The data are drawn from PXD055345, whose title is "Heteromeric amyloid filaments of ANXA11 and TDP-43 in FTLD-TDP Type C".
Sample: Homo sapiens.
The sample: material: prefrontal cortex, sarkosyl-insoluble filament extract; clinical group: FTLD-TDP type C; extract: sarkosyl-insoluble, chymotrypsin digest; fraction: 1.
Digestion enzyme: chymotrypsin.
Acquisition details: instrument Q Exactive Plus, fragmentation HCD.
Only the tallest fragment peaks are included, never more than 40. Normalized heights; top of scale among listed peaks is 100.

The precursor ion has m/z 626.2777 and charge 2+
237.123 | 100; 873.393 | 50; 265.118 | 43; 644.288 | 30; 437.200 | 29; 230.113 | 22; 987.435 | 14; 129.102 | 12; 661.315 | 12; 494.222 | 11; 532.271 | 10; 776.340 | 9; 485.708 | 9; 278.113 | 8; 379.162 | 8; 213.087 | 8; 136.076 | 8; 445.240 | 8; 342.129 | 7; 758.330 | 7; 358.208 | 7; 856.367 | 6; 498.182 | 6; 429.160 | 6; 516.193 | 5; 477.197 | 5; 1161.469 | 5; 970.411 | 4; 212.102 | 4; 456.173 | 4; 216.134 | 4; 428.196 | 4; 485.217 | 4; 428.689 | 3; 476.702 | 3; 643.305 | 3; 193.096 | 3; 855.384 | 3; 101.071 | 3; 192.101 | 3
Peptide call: TYNPDESSKPN, probability 99%
Modifications: none; Elemental formula: C52H78N14O22; Calculated monoisotopic mass: 1250.5415 Da; Intensity explained: 92%; Bond coverage: 8 of 10; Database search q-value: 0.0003; Taxon: Homo sapiens; Termini: one end was not made by the enzyme
Peak labels:
237.123 | 100 "a2"; 873.393 | 50 "y8"; 265.118 | 43 "b2"; 644.288 | 30 "y6-17"; 437.200 | 29 "y8^2"; 230.113 | 22 "y2"; 987.435 | 14 "y9"; 129.102 | 12 "n/a"; 661.315 | 12 "y6"; 494.222 | 11 "y9^2"; 532.271 | 10 "y5"; 776.340 | 9 "y7"; 485.708 | 9 "y9-17^2"; 278.113 | 8 "int YN"; 379.162 | 8 "b3"; 213.087 | 8 "y2-17"; 136.076 | 8 "immonium Y"; 445.240 | 8 "y4"; 342.129 | 7 "int PDE"; 758.330 | 7 "y7-18"; 358.208 | 7 "y3"; 856.367 | 6 "y8-17"; 498.182 | 6 "n/a"; 429.160 | 6 "int PDES"; 516.193 | 5 "int PDESS"; 477.197 | 5 "n/a"; 1161.469 | 5 "n/a"; 970.411 | 4 "y9-17"; 212.102 | 4 "y2-18"; 456.173 | 4 "int NPDE"; 216.134 | 4 "int SK"; 428.196 | 4 "y8-18^2"; 485.217 | 4 "y9-18^2"; 428.689 | 3 "y8-17^2"; 476.702 | 3 "n/a"; 643.305 | 3 "y6-18"; 193.096 | 3 "n/a"; 855.384 | 3 "y8-18"; 101.071 | 3 "n/a"; 192.101 | 3 "n/a"